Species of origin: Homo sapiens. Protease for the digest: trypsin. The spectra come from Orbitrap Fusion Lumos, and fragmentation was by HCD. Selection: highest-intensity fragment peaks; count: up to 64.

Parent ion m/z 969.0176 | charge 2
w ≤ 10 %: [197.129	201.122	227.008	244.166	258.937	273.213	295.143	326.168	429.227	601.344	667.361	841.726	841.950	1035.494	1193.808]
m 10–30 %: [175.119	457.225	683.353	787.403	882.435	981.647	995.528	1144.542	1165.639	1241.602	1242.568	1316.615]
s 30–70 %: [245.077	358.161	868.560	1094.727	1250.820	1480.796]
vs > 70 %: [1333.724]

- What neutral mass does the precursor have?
  1936.021 Da = 2 × (m/z − 1.00728).

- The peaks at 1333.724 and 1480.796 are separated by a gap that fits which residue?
  The gap equals 147.072 and corresponds to phenylalanine (F), which has a residue mass of 147.068.

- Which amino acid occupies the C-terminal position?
  It is arginine (R).

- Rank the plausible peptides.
  N(+0.98)EIVFPAGILQAPFYTR
How sure: highly likely
Lower-ranked matches: none

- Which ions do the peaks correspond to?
  y1: 175.119
y5: 683.353
y8: 995.528
y10: 1165.639
y12: 1333.724
y12++: 667.361
y13: 1480.796
b2: 245.077
b3: 358.161
b4: 457.225

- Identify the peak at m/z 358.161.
  m/z 358.161 is due to b3, that is, the first 3 residues (NEI), charge 1+.

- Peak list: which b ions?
  b2, b3 and b4.

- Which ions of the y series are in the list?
  y1, y5, y8, y10, y12 and y13.

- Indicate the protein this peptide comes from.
  Endothelin-converting enzyme 1 (ECE1, P42892), residues 574 to 590.